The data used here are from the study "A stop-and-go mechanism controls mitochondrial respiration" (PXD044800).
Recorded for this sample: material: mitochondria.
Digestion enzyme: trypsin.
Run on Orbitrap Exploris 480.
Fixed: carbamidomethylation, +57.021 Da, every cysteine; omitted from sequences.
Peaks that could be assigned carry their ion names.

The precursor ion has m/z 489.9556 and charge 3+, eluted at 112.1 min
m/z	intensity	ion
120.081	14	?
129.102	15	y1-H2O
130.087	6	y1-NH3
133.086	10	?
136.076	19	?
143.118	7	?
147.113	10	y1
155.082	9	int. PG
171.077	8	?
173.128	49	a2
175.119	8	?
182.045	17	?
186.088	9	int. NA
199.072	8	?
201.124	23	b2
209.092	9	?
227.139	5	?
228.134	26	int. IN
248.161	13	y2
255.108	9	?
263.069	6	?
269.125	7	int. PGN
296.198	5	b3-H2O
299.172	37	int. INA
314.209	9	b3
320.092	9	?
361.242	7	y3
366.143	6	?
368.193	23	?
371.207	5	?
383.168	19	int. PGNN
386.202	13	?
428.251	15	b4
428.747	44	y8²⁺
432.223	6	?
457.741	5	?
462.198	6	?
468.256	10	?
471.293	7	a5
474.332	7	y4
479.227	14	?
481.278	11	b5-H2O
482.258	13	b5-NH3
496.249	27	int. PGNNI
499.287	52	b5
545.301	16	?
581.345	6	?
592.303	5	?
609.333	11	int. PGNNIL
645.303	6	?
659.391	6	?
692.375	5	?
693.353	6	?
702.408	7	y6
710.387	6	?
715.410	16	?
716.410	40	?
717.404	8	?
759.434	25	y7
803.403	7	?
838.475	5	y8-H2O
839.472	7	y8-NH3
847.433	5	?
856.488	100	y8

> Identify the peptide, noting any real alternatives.
SIINAIPGNNILTK
Confidence in the match: 99%